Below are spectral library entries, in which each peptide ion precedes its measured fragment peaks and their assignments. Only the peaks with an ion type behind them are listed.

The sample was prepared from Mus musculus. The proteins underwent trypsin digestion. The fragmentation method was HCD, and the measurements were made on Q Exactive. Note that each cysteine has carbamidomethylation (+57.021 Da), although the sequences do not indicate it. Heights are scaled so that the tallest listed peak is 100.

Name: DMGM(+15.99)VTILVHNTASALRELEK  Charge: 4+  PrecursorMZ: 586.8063
(173.093 12)(internal-TA) (187.144 22)(internal-TI-CO) (201.124 23)(internal-VT) (205.064 53)(internal-GM(+15.99)) (215.140 12)(internal-TI) (219.080 100)(a2) (247.075 22)(b2) (304.097 13)(b3)
(565.328 12)(y15(3+)) (616.338 24)(y11(2+)) (632.029 29)(y17(3+)) (676.361 8)(y12-NH3(2+)) (684.867 53)(y12(2+)) (700.052 13)(y19(3+)) (734.401 36)(y13(2+)) (790.946 70)(y14(2+))
(847.489 42)(y15(2+)) (898.008 79)(y16(2+)) (945.538 8)(y8) (947.542 40)(y17(2+)) (1117.621 20)(y10) (1231.672 9)(y11)
Confidence in the match: 98%